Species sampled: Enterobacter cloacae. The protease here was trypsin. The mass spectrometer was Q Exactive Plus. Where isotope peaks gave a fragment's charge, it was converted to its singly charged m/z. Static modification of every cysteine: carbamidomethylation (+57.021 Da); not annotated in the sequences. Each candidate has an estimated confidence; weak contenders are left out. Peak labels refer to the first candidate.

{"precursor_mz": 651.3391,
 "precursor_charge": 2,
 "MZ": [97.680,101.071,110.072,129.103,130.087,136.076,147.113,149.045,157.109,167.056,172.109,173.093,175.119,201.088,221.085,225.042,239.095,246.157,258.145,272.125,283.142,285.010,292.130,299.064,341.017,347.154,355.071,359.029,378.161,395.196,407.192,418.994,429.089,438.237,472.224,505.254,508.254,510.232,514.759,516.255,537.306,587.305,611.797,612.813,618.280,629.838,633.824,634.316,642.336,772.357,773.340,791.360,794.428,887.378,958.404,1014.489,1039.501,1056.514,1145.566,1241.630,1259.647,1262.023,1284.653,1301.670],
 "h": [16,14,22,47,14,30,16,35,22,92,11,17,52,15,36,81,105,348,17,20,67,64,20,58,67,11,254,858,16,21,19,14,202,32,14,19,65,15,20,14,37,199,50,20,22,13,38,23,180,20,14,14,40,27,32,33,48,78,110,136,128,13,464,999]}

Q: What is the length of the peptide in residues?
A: 11 amino acid residues.

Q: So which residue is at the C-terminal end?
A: R, that is, arginine.

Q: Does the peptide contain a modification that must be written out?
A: Modifications to report: none.

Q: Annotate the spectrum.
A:
y1 175.119
y2 246.157
y4 508.254
y7 791.360
y10 1145.566
b7 794.428
b9 1056.514
y1-H2O 157.109
y9-NH3++ 516.255
b9-NH3 1039.501
precursor-H2O++ 642.336
precursor 1301.670

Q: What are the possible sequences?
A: {"RPTRPADFDAR": "99%"}

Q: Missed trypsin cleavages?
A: No missed sites.

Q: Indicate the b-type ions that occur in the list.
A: b7 and b9.

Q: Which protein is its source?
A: Glycine--tRNA ligase beta subunit (glyS, A0AB37VI91), residues 553 to 563 (shared; other genes: 1).